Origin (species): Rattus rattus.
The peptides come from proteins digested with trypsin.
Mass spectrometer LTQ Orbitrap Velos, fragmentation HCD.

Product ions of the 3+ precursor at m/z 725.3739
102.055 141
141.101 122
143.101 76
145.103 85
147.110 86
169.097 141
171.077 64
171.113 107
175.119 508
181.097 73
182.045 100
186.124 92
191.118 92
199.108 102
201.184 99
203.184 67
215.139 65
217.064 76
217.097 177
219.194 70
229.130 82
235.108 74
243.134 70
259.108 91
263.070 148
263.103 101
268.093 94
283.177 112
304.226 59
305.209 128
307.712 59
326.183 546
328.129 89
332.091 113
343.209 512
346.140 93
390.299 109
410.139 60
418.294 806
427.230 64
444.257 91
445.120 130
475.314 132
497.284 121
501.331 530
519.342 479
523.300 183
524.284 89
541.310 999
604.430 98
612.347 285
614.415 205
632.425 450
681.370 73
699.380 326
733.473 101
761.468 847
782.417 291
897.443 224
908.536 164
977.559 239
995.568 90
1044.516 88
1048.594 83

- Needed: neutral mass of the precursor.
  In daltons, 2173.100, from (m/z − 1.00728) × 3.

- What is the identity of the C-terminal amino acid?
  Arginine (R)

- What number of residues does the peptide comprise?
  Residues: 17.

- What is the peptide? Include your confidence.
  [iTRAQ8plex]-LTLEFSAFDM[Oxidation]SAPTPAR (prob. 0.99)

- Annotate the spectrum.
  541.310 (y5), 761.468 (b4), 418.294 (b1), 326.183 (y3-NH3), 501.331 (b2-H2O), 343.209 (y3), 175.119 (y1), 519.342 (b2), 632.425 (b3), 699.380 (y7), 782.417 (y8-CH4SO), 612.347 (y6), 977.559 (b6-H2O), 897.443 (y9-CH4SO), 614.415 (b3-H2O), 523.300 (y5-H2O), 217.097 (int FS-H2O), 908.536 (b5), 263.070 (int DM[Oxidation]), 169.097 (int AP), 102.055 (Imm-E), 305.209 (tag ion), 141.101 (int AP-CO), 390.299 (a1), 171.113 (int PT-CO), 199.108 (int PT), 733.473 (a4), 263.103 (int FD), 604.430 (a3), 444.257 (y4), 995.568 (b6), 524.284 (y5-NH3), 1044.516 (y10-CH4SO), 1048.594 (b7-H2O), 229.130 (y2-NH3), 235.108 (int FS), 681.370 (y7-H2O), 181.097 (int PT-H2O), 243.134 (int LE), 215.139 (int TL), 427.230 (y4-NH3), 410.139 (int FDM[Oxidation])

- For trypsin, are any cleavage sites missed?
  There are none.

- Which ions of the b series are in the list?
  b1, b2, b3, b4, b5 and b6.

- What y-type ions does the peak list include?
  y1, y3, y4, y5, y6 and y7.

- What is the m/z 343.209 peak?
  The ion observed at m/z 343.209 is y3. It represents the last 3 residues (PAR), charge 1+.